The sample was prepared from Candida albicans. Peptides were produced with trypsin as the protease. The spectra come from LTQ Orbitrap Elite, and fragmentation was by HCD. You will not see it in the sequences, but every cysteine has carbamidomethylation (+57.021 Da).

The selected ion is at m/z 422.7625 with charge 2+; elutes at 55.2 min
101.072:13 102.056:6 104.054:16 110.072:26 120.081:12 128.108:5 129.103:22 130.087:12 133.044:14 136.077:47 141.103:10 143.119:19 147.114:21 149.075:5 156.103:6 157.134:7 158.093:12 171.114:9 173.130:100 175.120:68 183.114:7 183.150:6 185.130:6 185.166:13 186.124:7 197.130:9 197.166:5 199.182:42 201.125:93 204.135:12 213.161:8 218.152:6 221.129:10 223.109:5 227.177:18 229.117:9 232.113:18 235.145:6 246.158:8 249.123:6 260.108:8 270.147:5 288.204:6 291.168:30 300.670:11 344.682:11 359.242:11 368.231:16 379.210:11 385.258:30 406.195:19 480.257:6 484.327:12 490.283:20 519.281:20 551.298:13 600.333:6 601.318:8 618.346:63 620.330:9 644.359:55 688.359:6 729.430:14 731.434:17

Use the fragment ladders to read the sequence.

At charge 2+, a precursor m/z of 422.7625 gives a neutral mass of 843.510 Da.

y fragments, read from the C-terminus, starting with one water and one proton (19.018):
y1 147.114: +128.096 = K
y2 204.135: +57.021 = G
y3 291.168: +87.033 = S
y4 406.195: +115.027 = D
y5 519.281: +113.086 = L/I
y6 618.346: +99.065 = V
y7 731.434: +113.088 = L/I
Mass difference, last y ion to MH+: 113.08 = L/I

Calculated mass 843.507 Da; matched peptide ILVLDSGK. Note that the steps do not separate L from I.

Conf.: 99%
Ion assignments: [(129.103, "y1-H2O"), (130.087, "y1-NH3"), (147.114, "y1"), (186.124, "y2-H2O"), (199.182, "a2"), (204.135, "y2"), (227.177, "b2"), (291.168, "y3"), (300.670, "y6-H2O++"), (406.195, "y4"), (519.281, "y5"), (600.333, "y6-H2O"), (601.318, "y6-NH3"), (618.346, "y6"), (731.434, "y7")]